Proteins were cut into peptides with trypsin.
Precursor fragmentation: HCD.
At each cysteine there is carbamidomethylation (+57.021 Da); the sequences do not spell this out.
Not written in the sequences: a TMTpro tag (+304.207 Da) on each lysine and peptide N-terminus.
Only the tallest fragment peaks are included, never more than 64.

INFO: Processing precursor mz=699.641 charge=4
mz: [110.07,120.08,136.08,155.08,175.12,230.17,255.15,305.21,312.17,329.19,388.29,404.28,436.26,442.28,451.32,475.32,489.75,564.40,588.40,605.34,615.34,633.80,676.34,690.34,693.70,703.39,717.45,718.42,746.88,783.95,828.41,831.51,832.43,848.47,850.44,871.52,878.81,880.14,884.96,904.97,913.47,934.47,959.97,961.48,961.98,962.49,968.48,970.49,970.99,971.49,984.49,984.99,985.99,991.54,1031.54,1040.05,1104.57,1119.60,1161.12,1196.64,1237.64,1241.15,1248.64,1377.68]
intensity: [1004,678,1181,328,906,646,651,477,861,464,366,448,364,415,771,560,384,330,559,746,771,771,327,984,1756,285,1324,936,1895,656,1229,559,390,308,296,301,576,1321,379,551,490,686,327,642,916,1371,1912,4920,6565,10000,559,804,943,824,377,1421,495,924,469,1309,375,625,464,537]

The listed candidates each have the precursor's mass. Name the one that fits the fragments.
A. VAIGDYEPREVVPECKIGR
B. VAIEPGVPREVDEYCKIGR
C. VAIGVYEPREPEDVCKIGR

Candidate B, VAIEPGVPREVDEYCKIGR.

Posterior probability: 0.99
Explained peaks: y1+ at 175.12, y7++ at 615.34, y15++ at 1040.05, y15+++ at 693.70, y16++ at 1104.57, y17++ at 1161.12, y18++ at 1196.64, b1+ at 404.28, b2+ at 475.32, b3+ at 588.40, b4+ at 717.45, b6+ at 871.52, b12++ at 783.95, b13++ at 848.47, y12-NH3++ at 904.97, y15-NH3++ at 1031.54, immonium Y at 136.08, cleaved tag at 305.21
Further peaks fit a co-eluting peptide: MQREEQCILYLGPR/3 at m/z 699.70, with y3+ at 329.19, y4+ at 442.28, y5+ at 605.34, y6+ at 718.42, y7+ at 831.51, y8+ at 991.54, y9+ at 1119.60, y10+ at 1248.64, y11+ at 1377.68